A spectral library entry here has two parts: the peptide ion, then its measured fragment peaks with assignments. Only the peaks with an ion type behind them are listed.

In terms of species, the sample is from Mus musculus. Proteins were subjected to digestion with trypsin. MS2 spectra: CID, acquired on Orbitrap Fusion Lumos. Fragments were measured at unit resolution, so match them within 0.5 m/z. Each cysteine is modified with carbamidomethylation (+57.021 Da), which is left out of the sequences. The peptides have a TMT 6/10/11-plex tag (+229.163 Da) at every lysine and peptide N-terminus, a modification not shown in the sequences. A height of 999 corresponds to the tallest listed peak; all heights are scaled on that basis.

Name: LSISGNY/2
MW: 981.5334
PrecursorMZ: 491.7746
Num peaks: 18
165.04 70 y1-NH3
182.10 336 y1
279.13 50 y2-NH3
296.15 86 y2
335.17 120 y3-H2O
336.08 190 y3-NH3
353.20 97 y3
423.23 342 y4-NH3
430.26 66 b2
440.25 177 y4
483.08 999 precursor-H2O++
543.42 807 b3
544.40 54 b3 isotope
630.42 584 b4
631.41 50 b4 isotope
687.42 234 b5
784.48 181 b6-NH3
801.52 891 b6
Confidence: 0.99

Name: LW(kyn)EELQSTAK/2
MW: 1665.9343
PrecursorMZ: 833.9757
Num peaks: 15
343.39 532 b1
376.28 729 y1
635.37 739 y4
763.51 595 y5
764.48 352 y5 isotope
791.47 999 b4
825.02 660 precursor-H2O++
876.64 592 y6
904.52 727 b5
1005.57 444 y7
1032.52 781 b6
1134.67 426 y8
1273.75 359 b9-H2O
1291.61 342 b9
1324.76 476 y9
Confidence: 0.90

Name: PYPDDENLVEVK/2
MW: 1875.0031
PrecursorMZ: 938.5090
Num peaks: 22
376.35 353 y1
462.38 283 a2
475.35 284 y2
490.29 393 b2
604.42 302 y3
702.40 694 b4
703.46 249 y4
816.59 148 y5
817.47 999 b5
818.41 226 b5 isotope
929.70 150 precursor-H2O++
1041.71 154 y7-H2O
1059.68 829 y7
1173.67 240 b8
1174.69 807 y8
1175.69 185 y8 isotope
1272.69 378 b9
1386.78 924 y10
1387.77 240 y10 isotope
1401.72 492 b10
1402.73 146 b10 isotope
1500.77 330 b11
Confidence: 0.99

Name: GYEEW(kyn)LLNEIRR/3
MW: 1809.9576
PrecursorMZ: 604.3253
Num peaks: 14
222.61 101 y3++
450.25 109 b2
457.32 260 y7++
552.31 385 y8++
579.26 331 b3
580.34 102 b3 isotope
617.07 179 y9++
670.34 322 y5-NH3
687.38 105 y5
708.35 501 b4
709.28 122 b4 isotope
819.03 999 b11++
898.42 271 b5
1011.48 158 b6
Confidence: 0.90